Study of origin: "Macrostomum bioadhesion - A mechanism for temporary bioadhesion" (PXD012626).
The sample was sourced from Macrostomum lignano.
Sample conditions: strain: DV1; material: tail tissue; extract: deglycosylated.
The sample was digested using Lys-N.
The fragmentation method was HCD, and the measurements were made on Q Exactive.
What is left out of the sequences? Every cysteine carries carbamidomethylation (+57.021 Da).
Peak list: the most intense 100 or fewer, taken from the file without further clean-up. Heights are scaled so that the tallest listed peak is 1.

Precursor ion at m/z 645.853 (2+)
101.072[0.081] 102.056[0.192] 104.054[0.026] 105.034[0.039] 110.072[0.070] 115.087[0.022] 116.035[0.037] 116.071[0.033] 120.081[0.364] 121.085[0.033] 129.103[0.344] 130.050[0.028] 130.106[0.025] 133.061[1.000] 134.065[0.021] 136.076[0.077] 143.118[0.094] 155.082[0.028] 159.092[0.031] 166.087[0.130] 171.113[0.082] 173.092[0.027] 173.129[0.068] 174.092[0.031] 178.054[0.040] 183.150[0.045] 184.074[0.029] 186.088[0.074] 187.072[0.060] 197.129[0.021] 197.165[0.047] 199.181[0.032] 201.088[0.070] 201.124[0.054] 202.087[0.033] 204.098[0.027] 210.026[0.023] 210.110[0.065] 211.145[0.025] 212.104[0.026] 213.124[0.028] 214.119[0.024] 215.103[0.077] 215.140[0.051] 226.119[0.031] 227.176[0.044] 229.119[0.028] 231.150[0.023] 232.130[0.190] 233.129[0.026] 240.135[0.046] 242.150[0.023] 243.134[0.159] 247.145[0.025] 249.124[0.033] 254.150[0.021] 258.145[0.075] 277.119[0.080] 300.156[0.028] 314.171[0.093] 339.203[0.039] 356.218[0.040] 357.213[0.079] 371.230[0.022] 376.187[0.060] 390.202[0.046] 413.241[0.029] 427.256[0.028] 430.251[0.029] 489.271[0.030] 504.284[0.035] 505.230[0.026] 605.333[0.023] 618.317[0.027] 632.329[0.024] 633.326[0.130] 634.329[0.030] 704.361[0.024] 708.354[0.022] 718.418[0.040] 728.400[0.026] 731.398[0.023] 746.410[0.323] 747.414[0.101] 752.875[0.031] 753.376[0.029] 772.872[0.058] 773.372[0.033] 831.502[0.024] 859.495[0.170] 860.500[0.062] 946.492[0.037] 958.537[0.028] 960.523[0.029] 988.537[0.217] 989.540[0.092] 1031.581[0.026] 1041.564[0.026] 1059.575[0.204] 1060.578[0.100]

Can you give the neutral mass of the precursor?
Subtract 1.00728 from the m/z and multiply the result by 2: 1289.691 Da.

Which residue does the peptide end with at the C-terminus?
Asparagine, N.

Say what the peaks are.
133.06 → y1
232.13 → y2
258.15 → b2
357.21 → b3
504.28 → b4
633.33 → b5
746.41 → b6
859.50 → b7
430.25 → b7^2
988.54 → b8
1059.58 → b9
116.04 → y1-NH3
214.12 → y2-H2O
215.10 → y2-NH3
240.14 → b2-H2O
339.20 → b3-H2O
728.40 → b6-H2O
1041.56 → b9-H2O
605.33 → a5
718.42 → a6
831.50 → a7
1031.58 → a9
143.12 → int AV-CO
171.11 → int AV
173.09 → int EA-CO
199.18 → int IL-CO
201.09 → int EA
201.12 → int EV-CO
215.14 → int EI-CO
227.18 → int IL
229.12 → int EV
243.13 → int EI
247.15 → int VF
249.12 → int FE-CO
277.12 → int FE
300.16 → int EAV
314.17 → int LEA
356.22 → int EIL
376.19 → int EVF
390.20 → int FEI
413.24 → int LEAV
427.26 → int ILEA
489.27 → int VFEI
505.23 → int EVFE
102.06 → imm. E
120.08 → imm. F
121.09 → imm. F isotope
134.07 → y1 isotope
634.33 → b5 isotope
747.41 → b6 isotope
860.50 → b7 isotope
989.54 → b8 isotope
1060.58 → b9 isotope

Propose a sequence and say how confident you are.
KEVFEILEAVN
Posterior probability: 99%

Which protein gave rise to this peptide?
Peptidase_M14 domain-containing protein (A0A1I8H0C5), residues 34 to 44 (not unique: other genes encoding it, 3).

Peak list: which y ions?
y1 and y2.